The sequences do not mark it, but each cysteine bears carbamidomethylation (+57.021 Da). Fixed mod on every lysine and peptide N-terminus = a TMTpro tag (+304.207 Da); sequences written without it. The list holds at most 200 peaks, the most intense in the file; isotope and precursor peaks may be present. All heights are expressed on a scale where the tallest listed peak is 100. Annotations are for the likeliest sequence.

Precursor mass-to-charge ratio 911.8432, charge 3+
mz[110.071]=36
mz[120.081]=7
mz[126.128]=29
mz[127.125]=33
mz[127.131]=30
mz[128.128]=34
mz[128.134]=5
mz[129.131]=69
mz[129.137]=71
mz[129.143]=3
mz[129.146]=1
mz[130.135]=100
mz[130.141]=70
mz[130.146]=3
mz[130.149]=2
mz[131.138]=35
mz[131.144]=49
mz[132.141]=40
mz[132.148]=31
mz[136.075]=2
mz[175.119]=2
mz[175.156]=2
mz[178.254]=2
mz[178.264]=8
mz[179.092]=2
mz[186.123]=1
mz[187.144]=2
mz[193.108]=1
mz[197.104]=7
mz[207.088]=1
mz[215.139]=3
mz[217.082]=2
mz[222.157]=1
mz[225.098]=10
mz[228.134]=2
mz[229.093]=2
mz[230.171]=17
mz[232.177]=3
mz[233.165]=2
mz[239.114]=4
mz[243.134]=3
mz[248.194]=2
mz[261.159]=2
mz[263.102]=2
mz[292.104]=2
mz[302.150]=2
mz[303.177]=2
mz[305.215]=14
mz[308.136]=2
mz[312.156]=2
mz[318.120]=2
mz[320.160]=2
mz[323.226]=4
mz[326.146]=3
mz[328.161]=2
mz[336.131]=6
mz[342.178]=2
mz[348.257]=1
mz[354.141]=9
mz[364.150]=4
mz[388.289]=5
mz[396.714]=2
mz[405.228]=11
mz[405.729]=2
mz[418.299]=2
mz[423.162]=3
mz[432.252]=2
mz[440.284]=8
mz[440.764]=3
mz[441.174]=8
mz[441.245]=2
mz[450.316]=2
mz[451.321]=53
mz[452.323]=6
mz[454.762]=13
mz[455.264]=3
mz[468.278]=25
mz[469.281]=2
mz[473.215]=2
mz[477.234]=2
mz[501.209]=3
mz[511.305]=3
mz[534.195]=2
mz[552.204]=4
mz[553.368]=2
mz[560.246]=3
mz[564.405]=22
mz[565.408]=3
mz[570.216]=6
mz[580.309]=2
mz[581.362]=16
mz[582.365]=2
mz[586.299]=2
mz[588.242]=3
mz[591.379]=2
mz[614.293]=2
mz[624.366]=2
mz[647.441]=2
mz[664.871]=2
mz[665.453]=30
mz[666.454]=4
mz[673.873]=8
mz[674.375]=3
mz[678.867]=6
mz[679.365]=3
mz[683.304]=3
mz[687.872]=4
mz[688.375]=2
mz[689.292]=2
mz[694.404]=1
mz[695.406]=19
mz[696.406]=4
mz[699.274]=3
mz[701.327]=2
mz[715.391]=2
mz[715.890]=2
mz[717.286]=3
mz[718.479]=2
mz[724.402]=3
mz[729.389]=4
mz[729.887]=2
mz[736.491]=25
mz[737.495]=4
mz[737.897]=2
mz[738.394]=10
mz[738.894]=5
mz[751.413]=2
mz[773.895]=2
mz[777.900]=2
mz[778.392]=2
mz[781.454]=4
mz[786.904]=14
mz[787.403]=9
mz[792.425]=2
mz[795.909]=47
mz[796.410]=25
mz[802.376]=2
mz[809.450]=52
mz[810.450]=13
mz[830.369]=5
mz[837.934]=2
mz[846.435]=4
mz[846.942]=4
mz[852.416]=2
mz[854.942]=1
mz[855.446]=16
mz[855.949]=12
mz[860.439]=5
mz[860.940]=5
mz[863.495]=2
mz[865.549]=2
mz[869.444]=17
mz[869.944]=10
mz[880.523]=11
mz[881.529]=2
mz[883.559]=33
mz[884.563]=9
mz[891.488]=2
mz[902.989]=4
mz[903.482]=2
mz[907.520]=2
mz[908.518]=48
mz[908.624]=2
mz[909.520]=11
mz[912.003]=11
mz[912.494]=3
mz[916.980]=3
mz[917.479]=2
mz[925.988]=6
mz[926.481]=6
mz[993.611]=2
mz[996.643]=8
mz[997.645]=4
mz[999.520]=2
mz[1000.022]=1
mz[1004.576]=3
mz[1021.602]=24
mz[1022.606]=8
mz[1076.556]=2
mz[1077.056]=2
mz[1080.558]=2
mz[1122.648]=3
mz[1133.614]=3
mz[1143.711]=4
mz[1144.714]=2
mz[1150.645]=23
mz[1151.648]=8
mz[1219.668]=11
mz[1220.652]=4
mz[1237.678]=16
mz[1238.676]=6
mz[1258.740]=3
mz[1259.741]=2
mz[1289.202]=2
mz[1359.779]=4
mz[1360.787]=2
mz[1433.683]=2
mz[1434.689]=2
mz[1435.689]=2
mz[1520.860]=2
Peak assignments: 451.32: y1, 564.41: y2, 665.45: y3, 736.49: y4, 883.56: y5, 996.64: y6, 1143.71: y7, 1258.74: y8, 1359.78: y9, 468.28: b1, 581.36: b2, 695.41: b3, 809.45: b4, 908.52: b5, 1021.60: b6, 1150.65: b7, 1237.68: b8, 687.87: b9 2+, 738.39: b10 2+, 795.91: b11 2+, 869.44: b12 2+, 925.99: b13 2+, 999.52: b14 2+, 647.44: y3-H2O, 718.48: y4-H2O, 865.55: y5-H2O, 792.43: b4-NH3, 891.49: b5-NH3, 1004.58: b6-NH3, 1219.67: b8-H2O, 1220.65: b8-NH3, 678.87: b9-H2O 2+, 729.39: b10-H2O 2+, 786.90: b11-H2O 2+, 860.44: b12-H2O 2+, 916.98: b13-H2O 2+, 1076.56: b16-H2O 2+, 440.28: a1, 553.37: a2, 781.45: a4, 880.52: a5, 993.61: a6, 1122.65: a7, 187.14: internal-TI-CO, 197.10: internal-SH-CO, 207.09: internal-SH-H2O, 215.14: internal-TI, 217.08: internal-ES, 225.10: internal-SH, 228.13: internal-LN, 229.09: internal-NN, 233.17: internal-FI-CO, 239.11: internal-HT, 243.13: internal-IE, 261.16: internal-FI, 263.10: internal-DF, 302.15: internal-FAT-H2O, 308.14: internal-SHT-H2O, 320.16: internal-FAT, 326.15: internal-SHT, 328.16: internal-NNV, 336.13: internal-ESH-H2O, 342.18: internal-LNN, 354.14: internal-ESH, 364.15: internal-TDF, 441.17: internal-SHTD, 441.25: internal-LNNV, 477.23: internal-TDFI, 501.21: internal-HTDF, 110.07: imm(H), 120.08: imm(F), 136.08: imm(Y), 305.22: whole tag, 126.13: reporter, 127.13: reporter, 127.13: reporter, 128.13: reporter, 128.13: reporter, 129.13: reporter, 129.14: reporter, 129.14: reporter, 129.15: reporter, 130.14: reporter, 130.14: reporter, 130.15: reporter, 131.14: reporter, 131.14: reporter, 132.14: reporter, 132.15: reporter, 452.32: y1 13C, 469.28: b1 13C, 565.41: y2 13C, 582.37: b2 13C, 666.45: y3 13C, 679.37: b9-H2O 2+ 13C, 688.38: b9 2+ 13C, 696.41: b3 13C, 729.89: b10-H2O 2+ 13C, 737.50: y4 13C, 738.89: b10 2+ 13C, 787.40: b11-H2O 2+ 13C, 796.41: b11 2+ 13C, 810.45: b4 13C, 860.94: b12-H2O 2+ 13C, 869.94: b12 2+ 13C, 881.53: a5 13C, 884.56: y5 13C, 909.52: b5 13C, 917.48: b13-H2O 2+ 13C, 926.48: b13 2+ 13C, 997.65: y6 13C, 1000.02: b14 2+ 13C, 1022.61: b6 13C, 1077.06: b16-H2O 2+ 13C, 1144.71: y7 13C, 1151.65: b7 13C, 1238.68: b8 13C, 1259.74: y8 13C, 1360.79: y9 13C
Peptide matches:
* YLNNVIESHTDFIFATIK (0.99)
Modifications: only the fixed ones | Formula: C115[13C]14H199N25[15N]4O35 | Calculated monoisotopic mass: 2732.5034 Da | Precursor error: +1.6 ppm | Matched intensity: 85% | Bonds covered: 17 of 17 | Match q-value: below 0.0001 | Protein: Isoleucine--tRNA ligase, cytoplasmic (Iars1, Q8BU30) | Protein's organism: Mus musculus | Precursor neutral mass: 2732.508 Da | Residues the ladder does not order: none

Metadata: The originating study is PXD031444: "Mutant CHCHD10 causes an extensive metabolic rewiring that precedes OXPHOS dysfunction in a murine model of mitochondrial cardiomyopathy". Sample organism: Mus musculus. Cleavage enzyme: trypsin. Spectra from Orbitrap Fusion Lumos, fragmentation method HCD.